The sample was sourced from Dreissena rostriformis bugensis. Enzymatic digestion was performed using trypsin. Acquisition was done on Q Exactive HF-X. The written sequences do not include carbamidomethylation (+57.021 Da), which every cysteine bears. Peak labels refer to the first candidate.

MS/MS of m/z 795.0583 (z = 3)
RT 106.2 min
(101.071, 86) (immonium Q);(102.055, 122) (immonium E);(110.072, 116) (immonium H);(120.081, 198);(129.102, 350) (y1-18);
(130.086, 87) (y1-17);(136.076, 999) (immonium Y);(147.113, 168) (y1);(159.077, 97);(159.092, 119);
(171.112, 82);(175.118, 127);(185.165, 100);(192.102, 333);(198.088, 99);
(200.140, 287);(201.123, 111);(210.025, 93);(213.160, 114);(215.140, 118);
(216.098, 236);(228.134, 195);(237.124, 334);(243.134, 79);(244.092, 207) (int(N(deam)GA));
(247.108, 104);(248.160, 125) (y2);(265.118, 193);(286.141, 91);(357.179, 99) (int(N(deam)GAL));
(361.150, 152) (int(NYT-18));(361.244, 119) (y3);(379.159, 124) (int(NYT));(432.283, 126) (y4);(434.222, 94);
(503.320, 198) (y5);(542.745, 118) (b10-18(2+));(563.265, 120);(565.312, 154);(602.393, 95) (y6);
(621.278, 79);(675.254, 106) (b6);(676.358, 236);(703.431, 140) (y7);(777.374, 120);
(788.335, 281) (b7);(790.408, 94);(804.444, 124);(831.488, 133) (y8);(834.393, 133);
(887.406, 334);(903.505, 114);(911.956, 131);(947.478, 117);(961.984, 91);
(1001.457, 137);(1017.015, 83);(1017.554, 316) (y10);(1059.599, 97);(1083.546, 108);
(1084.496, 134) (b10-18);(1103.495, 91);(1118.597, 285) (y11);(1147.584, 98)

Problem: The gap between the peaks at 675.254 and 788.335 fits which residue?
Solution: The gap comes to 113.081. The residue that fits is leucine or isoleucine (L/I), residue mass 113.084.

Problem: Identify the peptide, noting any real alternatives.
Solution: {"MYHN(deam)GALLSNYTGEQTVAAITK": "highly likely"}

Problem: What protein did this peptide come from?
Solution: Thioredoxin domain-containing protein (DPMN_183120, A0A9D4DIH0, Dreissena polymorpha), residues 363 to 384.

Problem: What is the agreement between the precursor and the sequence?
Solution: The theoretical m/z is 795.0581, which gives an error of +0.2 ppm.

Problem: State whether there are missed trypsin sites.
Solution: There are none.